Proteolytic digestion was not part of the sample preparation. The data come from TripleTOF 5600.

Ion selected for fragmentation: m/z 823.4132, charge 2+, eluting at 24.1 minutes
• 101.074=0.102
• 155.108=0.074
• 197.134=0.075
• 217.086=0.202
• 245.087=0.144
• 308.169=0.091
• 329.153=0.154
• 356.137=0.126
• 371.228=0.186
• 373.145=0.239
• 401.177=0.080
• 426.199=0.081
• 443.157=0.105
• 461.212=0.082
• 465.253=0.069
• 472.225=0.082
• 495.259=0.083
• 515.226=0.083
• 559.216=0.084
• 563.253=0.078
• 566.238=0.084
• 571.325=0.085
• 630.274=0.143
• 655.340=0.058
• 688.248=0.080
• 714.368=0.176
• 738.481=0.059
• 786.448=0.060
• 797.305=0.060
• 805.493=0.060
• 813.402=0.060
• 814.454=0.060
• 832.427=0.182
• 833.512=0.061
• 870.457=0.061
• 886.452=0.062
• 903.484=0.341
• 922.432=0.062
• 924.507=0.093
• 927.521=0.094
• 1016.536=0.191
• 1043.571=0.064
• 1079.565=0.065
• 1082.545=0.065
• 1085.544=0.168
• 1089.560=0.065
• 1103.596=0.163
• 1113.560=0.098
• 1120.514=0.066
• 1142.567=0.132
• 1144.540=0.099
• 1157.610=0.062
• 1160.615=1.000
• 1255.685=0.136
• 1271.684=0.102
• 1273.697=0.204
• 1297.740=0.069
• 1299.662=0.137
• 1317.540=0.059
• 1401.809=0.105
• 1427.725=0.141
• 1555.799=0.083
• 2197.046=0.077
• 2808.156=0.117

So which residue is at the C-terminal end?
Alanine [A].

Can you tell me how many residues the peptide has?
Its length is 15 residues.

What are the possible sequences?
DEQLGSIADRTIQEA
How sure: 0.99

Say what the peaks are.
[(101.07, "immonium Q"), (217.09, "a2"), (245.09, "b2"), (329.15, "y3-H2O"), (373.15, "b3"), (630.27, "b6"), (714.37, "b13^2+"), (832.43, "y7"), (886.45, "y8-NH3"), (903.48, "y8"), (1016.54, "y9"), (1085.54, "b10"), (1103.60, "y10"), (1142.57, "y11-H2O"), (1160.62, "y11"), (1255.69, "y12-H2O"), (1271.68, "a12"), (1273.70, "y12"), (1299.66, "b12"), (1401.81, "y13"), (1427.73, "b13")]